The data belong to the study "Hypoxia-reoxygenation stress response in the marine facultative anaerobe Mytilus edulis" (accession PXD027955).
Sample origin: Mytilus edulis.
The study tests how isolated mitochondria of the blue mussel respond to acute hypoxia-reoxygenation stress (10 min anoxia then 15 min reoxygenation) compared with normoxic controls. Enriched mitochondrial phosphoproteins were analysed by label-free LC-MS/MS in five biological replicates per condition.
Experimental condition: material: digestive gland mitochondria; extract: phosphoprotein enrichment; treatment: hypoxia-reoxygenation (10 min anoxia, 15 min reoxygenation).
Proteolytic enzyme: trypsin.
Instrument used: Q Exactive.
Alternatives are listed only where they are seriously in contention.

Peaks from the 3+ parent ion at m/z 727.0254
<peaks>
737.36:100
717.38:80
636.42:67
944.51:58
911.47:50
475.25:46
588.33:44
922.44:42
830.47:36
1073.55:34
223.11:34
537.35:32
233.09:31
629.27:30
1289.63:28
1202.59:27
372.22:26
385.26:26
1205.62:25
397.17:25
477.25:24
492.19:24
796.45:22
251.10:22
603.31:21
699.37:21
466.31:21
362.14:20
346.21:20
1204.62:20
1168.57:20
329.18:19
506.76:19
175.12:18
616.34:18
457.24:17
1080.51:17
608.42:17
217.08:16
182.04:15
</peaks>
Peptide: RPLVAVC[Carbamidomethyl]DTSSAGQPYC[Carbamidomethyl]AVK 0.99
Mods: carbamidomethylation on C7 and carbamidomethylation on C17
Calculated mass: 2178.0562 Da
Matched intensity: 38%
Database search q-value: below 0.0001
Protein's organism: Mytilus edulis
Residues whose order the peaks leave open: R1-V4, S11-A12, G13-Q14, P15-Y16, C17-K20
Peak identities: 175.12 = b(3)-H2O²⁺; 466.31 = b(4); 477.25 = y(4); 492.19 = int. PYC[Carbamidomethyl]A; 506.76 = b(9)²⁺; 537.35 = b(5); 608.42 = a(6); 636.42 = b(6); 737.36 = y(6); 796.45 = b(7); 911.47 = b(8); 922.44 = y(8); 1080.51 = y(10); 1168.57 = b(11)-H2O
Probable co-eluting peptide: YSEENLEIEQAK [z=2] - 251.10 = b(2); 346.21 = y(3); 475.25 = y(4); 588.33 = y(5); 717.38 = y(6); 1073.55 = y(9); 1202.59 = y(10); 1289.63 = y(11)